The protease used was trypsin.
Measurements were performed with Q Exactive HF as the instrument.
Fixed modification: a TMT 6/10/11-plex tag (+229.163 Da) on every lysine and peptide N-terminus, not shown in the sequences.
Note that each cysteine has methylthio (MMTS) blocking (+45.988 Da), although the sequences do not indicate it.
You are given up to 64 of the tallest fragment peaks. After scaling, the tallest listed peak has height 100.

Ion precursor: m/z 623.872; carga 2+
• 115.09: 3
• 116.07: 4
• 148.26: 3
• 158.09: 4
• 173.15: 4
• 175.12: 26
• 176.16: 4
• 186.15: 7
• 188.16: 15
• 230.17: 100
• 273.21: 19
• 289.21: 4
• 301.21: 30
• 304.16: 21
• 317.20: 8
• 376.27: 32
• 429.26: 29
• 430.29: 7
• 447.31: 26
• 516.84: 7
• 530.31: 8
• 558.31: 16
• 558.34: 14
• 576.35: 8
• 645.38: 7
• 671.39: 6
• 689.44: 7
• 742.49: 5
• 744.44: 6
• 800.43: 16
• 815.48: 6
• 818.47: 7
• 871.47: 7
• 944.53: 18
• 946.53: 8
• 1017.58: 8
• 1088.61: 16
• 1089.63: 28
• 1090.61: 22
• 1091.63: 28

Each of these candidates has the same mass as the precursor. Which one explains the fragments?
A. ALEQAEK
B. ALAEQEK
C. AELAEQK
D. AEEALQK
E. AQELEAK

Final answer: E, AQELEAK. Matched b and y ions per candidate: 6 for A, 4 for B, 4 for C, 4 for D and 11 for E.

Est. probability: 99%
Ion assignments: 230.17 cleaved tag, 273.21 a1, 301.21 b1, 376.27 y1, 429.26 b2, 430.29 y2-NH3, 447.31 y2, 530.31 a3, 558.31 b3, 558.34 y3-H2O, 576.35 y3, 671.39 b4, 689.44 y4, 800.43 b5, 871.47 b6, 946.53 y6